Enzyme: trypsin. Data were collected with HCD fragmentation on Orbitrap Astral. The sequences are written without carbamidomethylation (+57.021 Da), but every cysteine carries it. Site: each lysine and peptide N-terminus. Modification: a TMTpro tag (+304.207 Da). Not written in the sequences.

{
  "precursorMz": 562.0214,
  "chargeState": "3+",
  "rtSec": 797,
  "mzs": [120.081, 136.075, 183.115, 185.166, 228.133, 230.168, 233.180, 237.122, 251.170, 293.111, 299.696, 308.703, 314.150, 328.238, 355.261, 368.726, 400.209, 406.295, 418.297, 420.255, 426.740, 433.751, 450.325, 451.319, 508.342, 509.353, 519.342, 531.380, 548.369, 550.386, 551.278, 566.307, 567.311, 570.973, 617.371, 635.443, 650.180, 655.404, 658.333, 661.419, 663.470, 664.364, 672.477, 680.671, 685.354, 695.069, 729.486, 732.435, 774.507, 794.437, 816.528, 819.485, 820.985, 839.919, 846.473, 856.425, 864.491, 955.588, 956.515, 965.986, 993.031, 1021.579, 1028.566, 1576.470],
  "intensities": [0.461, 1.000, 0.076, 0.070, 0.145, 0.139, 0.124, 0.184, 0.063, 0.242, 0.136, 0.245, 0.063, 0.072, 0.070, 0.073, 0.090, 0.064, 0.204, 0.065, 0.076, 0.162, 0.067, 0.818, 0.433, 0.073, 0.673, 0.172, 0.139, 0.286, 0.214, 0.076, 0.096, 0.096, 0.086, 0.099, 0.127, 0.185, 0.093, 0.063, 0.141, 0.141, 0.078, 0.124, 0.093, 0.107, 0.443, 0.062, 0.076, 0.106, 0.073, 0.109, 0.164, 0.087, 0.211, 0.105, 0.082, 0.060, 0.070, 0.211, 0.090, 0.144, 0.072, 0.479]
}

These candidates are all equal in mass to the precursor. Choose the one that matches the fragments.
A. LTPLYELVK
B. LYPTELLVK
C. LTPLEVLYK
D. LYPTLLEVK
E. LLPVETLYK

Answer: A, LTPLYELVK. Matches among the b and y ions: 8 for A, 5 for B, 5 for C, 3 for D and 3 for E.

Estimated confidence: 99%
Fragment assignments:
ion	m/z
Y immonium	136.08
b1	418.30
y1	451.32
b2	519.34
y2	550.39
y3	663.47
b4	729.49
y4-H2O	774.51
y5	955.59
b6	1021.58